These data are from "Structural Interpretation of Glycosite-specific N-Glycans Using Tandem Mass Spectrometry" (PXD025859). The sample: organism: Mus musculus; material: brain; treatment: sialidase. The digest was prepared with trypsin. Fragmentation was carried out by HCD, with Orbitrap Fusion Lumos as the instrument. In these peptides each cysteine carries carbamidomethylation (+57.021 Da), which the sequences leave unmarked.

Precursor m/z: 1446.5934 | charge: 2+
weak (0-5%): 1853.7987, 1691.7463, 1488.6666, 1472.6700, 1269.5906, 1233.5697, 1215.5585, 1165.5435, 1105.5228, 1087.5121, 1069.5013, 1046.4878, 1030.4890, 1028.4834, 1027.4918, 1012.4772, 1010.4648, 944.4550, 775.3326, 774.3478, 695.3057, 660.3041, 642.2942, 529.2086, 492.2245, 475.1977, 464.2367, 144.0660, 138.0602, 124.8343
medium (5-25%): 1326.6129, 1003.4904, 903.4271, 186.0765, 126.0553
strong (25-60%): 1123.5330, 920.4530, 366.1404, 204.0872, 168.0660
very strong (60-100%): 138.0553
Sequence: LSVECAN(HexNAc5Hex5Fuc1)K
Certainty: 90%
Elemental formula: C113H190N16O68S
Calculated monoisotopic mass: 2891.1622 Da
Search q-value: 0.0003
Protein: Synaptophysin (Syp, Q62277)
Position in protein: 53-60
Annotation: y4 (492.2245); b6 (660.3041); b7 (774.3478); y4-NH3 (475.1977); b6-H2O (642.2942); HexNAc fragment (138.0553); HexNAc fragment (144.0660); HexNAc-2H2O (168.0660); HexNAc-H2O (186.0765); HexNAc (204.0872); HexHexNAc (366.1404); Y0 (920.4530); Y1 (1123.5330); Y1+Fuc (1269.5906); Y2 (1326.6129); Y2+Fuc (1472.6700); Y3 (1488.6666)